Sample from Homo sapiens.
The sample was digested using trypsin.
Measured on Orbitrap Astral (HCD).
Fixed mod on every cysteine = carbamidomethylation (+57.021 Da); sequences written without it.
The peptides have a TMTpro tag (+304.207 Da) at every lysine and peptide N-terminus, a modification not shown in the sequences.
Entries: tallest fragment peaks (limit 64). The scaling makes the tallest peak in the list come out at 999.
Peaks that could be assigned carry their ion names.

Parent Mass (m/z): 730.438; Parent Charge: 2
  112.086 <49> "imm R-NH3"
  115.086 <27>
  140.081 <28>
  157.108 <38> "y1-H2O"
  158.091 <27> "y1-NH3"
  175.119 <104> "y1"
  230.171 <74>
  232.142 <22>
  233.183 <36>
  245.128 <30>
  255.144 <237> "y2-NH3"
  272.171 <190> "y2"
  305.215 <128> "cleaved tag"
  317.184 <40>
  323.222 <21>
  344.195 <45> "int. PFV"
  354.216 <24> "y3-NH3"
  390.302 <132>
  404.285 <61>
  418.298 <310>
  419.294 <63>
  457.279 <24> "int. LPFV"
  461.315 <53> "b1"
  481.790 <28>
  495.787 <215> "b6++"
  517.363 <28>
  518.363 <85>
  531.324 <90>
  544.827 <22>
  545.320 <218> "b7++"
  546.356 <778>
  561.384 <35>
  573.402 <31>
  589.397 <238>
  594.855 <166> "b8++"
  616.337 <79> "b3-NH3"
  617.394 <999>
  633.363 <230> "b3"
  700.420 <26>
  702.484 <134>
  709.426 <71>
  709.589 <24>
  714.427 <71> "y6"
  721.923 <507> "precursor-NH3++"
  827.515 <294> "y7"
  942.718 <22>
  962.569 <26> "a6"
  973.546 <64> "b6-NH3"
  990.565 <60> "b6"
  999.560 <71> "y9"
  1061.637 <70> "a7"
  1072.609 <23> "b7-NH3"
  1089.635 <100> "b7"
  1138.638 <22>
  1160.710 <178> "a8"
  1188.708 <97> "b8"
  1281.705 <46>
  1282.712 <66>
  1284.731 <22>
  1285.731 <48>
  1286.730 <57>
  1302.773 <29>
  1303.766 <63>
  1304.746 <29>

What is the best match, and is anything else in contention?
RGDLPFVVPR (99%)

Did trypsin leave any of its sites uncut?
Uncut after R1; total 1.